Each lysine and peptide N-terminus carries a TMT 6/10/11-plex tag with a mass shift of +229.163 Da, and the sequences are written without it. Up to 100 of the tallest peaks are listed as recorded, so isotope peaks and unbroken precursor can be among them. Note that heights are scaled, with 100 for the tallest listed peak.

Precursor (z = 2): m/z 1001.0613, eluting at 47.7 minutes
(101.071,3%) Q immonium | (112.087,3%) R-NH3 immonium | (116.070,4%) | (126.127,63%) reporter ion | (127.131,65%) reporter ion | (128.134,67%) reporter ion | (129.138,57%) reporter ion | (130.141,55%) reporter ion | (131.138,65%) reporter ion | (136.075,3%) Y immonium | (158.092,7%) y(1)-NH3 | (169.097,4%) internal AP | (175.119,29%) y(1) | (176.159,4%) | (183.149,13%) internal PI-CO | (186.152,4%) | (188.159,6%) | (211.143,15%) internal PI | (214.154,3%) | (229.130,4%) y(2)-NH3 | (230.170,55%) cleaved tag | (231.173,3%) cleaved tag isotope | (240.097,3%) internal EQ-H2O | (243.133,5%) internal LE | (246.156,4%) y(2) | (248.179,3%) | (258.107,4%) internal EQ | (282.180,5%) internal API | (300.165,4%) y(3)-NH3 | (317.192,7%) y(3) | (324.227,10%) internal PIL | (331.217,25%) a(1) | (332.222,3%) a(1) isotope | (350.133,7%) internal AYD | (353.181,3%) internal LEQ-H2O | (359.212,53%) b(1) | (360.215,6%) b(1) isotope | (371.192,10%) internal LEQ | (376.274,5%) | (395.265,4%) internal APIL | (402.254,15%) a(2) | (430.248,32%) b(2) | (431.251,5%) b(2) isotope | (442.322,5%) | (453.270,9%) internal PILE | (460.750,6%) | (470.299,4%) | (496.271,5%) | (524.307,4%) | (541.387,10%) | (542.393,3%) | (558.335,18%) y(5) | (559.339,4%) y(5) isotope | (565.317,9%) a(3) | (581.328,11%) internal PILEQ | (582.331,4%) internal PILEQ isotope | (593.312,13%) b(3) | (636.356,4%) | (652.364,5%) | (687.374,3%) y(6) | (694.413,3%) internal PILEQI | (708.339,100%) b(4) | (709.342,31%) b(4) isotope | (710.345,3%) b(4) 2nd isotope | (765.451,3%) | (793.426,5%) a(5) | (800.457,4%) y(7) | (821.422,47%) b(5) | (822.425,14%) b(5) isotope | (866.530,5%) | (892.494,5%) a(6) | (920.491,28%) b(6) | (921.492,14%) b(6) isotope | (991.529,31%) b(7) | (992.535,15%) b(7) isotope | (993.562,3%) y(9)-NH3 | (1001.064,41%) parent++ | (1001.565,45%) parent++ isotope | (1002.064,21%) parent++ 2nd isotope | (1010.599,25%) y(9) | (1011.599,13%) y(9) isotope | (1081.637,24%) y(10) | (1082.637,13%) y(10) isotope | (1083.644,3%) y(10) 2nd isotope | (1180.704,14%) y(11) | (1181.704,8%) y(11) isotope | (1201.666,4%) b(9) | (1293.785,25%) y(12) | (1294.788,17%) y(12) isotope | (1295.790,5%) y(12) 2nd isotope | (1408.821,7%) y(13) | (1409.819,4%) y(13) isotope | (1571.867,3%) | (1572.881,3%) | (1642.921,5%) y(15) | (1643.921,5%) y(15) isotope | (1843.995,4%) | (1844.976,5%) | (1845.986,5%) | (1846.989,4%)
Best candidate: EAYDLVAPILEQIAAR [0.90]
Calculated mass: 2000.1145 Da
Precursor error: -3.2 ppm
Bond coverage: 13 of 15
Precursor neutral mass: 2000.108 Da
Residues the ladder does not order: P8-I9, Q12-I13

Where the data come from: Proteins were cut into peptides with trypsin. Peptides were fragmented with HCD.